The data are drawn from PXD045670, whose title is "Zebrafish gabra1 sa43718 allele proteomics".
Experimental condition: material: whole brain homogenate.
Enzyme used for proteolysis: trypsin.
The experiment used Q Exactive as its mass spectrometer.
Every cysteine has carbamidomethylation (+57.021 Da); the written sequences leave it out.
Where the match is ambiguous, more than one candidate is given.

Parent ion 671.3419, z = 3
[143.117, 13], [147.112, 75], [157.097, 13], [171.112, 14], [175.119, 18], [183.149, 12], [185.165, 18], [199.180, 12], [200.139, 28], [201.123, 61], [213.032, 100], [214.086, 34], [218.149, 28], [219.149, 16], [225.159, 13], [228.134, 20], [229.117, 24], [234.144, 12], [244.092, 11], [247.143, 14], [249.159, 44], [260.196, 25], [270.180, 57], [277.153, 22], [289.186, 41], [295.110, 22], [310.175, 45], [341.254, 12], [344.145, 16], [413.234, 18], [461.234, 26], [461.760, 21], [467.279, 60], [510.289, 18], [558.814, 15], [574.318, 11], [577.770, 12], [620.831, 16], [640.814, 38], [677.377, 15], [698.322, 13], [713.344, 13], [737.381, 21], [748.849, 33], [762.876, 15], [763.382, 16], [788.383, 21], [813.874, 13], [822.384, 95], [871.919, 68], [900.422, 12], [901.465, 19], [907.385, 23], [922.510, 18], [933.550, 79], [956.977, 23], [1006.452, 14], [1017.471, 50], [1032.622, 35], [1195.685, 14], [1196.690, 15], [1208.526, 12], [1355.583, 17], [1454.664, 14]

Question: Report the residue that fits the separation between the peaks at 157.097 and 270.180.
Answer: The two peaks differ by 113.083; this matches leucine or isoleucine (L/I), residue mass 113.084.

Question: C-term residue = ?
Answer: Lysine [K].

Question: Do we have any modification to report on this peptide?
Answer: The answer is no.

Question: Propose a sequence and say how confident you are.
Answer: VGIVFTDGRSQDYIGDAAK (99%)

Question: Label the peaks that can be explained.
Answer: 147.112 [y_1]; 218.149 [y_2]; 289.186 [y_3]; 461.234 [y_5]; 574.318 [y_6]; 737.381 [y_7]; 640.814 [y_12²⁺]; 698.322 [y_13²⁺]; 748.849 [y_14²⁺]; 822.384 [y_15²⁺]; 871.919 [y_16²⁺]; 956.977 [y_18²⁺]; 157.097 [b_2]; 270.180 [b_3]; 200.139 [y_2-H2O]; 201.123 [y_2-NH3]; 813.874 [y_15-NH3²⁺]; 244.092 [internal GDA]

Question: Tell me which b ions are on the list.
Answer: b2 and b3.

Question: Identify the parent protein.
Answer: Matrilin-1 (matn1, A5WWJ4), residues 372 to 390.